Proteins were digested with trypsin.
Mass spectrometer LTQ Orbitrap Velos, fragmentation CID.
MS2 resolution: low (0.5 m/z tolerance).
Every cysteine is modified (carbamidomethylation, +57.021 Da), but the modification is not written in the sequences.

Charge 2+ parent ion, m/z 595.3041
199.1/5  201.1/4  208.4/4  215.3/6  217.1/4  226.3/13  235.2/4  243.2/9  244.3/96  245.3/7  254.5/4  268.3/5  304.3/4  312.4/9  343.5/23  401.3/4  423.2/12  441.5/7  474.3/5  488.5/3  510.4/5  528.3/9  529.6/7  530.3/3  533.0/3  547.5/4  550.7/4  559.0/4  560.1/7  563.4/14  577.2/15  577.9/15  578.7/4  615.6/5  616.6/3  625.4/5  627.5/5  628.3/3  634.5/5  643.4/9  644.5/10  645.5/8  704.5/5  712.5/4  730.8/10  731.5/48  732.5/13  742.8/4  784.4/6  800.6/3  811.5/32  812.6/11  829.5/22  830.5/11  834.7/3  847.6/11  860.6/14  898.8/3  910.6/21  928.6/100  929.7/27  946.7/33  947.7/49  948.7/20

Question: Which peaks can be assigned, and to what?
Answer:
  244.3 y2 +PK
  343.5 y3 +V
  529.6 y5 +SV
  644.5 y6 +D
  731.5 y7 +S
  860.6 y8 +E
  947.7 y9 +S
  243.2 b2 +EL
  847.6 b8
  946.7 b9 +V
  627.5 y6-NH3
  312.4 b3-H2O
  441.5 b4-H2O
  643.4 b6-H2O
  829.5 b8-H2O
  928.6 b9-H2O
  215.3 a2
  226.3 y2-H2O or b2-NH3
  732.5 y7 M+1
  830.5 b8-H2O M+1
  948.7 y9 M+1

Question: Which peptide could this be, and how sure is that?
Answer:
#1 ELSESDSVVPK	very strong, 99%